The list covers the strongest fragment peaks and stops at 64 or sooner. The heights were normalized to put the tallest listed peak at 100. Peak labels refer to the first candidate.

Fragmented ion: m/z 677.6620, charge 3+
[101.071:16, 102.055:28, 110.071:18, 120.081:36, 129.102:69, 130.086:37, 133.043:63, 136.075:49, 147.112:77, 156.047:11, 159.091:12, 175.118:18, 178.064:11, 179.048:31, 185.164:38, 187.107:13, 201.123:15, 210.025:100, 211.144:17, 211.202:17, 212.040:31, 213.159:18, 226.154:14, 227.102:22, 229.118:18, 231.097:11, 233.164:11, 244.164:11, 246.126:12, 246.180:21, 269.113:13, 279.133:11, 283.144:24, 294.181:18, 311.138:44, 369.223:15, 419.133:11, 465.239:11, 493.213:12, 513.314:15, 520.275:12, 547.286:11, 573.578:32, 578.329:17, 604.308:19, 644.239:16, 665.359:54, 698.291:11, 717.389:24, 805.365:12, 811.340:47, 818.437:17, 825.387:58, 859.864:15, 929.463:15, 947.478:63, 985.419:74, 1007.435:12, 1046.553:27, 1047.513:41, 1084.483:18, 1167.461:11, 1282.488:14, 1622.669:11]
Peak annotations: 147.112 -> y1 +K; 294.181 -> y2 +F; 578.329 -> y5 +GNL; 665.359 -> y6 +S; 825.387 -> y7 +C[Carbamidomethyl]; 985.419 -> y8 +C[Carbamidomethyl]; 493.213 -> y8^2+; 1084.483 -> y9 +V; 226.154 -> b2 +KP; 604.308 -> b5 +YNT; 717.389 -> b6 +L; 818.437 -> b7 +T; 947.478 -> b8 +E; 1046.553 -> b9 +V; 129.102 -> y1-H2O; 130.086 -> y1-NH3; 929.463 -> b8-H2O; 465.239 -> b8-H2O^2+; 419.133 -> int C[Carbamidomethyl]SGN; 102.055 -> E immonium; 120.081 -> F immonium; 133.043 -> C(cam) immonium; 136.075 -> Y immonium
Best hit: KPYNTLTEVC[Carbamidomethyl]C[Carbamidomethyl]SGNLFK - 0.99
Formula: C88H139N23O28S2; Calculated mass: 2029.9601 Da; Precursor error: +2.0 ppm; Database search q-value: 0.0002; Neutral mass: 2029.964 Da

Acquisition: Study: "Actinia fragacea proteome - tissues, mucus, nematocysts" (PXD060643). The analysed material came from Actinia fragacea. Proteins were subjected to digestion with trypsin. Spectra were acquired on Q Exactive HF.